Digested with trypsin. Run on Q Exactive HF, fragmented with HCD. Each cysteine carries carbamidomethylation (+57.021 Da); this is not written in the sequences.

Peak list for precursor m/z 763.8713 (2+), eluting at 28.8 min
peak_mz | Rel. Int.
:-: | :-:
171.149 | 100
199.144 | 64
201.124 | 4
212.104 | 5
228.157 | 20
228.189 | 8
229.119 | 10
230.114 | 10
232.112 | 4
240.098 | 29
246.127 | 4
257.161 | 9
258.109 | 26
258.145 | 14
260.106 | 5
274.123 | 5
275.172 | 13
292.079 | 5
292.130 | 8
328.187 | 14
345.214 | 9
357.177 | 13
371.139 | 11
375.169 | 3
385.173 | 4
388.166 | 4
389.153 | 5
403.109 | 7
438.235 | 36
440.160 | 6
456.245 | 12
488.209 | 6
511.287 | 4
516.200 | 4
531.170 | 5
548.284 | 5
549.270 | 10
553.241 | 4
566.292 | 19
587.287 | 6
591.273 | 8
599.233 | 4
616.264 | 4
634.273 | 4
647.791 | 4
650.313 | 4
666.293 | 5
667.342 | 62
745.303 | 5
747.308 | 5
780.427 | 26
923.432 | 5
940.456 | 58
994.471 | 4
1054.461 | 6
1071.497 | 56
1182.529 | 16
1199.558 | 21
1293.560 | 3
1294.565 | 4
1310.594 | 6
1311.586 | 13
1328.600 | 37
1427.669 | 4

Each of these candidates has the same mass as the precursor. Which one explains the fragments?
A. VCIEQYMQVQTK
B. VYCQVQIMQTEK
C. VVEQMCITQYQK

Candidate C, VVEQMCITQYQK.

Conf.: 99%
Peak labels: 171.15 [a2], 199.14 [b2], 201.12 [internal VE-CO], 212.10 [internal TQ-H2O], 229.12 [internal VE], 230.11 [internal TQ], 232.11 [internal QM-CO], 240.10 [internal EQ-H2O], 246.13 [internal CI-CO], 257.16 [y2-H2O], 258.11 [internal EQ], 258.15 [y2-NH3], 260.11 [internal QM], 274.12 [internal CI], 275.17 [y2], 292.08 [internal MC], 292.13 [internal QY], 328.19 [b3], 357.18 [internal VEQ], 371.14 [internal EQM-H2O], 375.17 [internal CIT], 389.15 [internal EQM], 438.24 [y3], 456.25 [b4], 548.28 [y4-H2O], 549.27 [y4-NH3], 566.29 [y4], 587.29 [b5], 591.27 [y9-H2O^2], 650.31 [y5-NH3], 667.34 [y5], 780.43 [y6], 923.43 [y7-NH3], 940.46 [y7], 1054.46 [y8-NH3], 1071.50 [y8], 1182.53 [y9-NH3], 1199.56 [y9], 1310.59 [y10-H2O], 1328.60 [y10], 1427.67 [y11]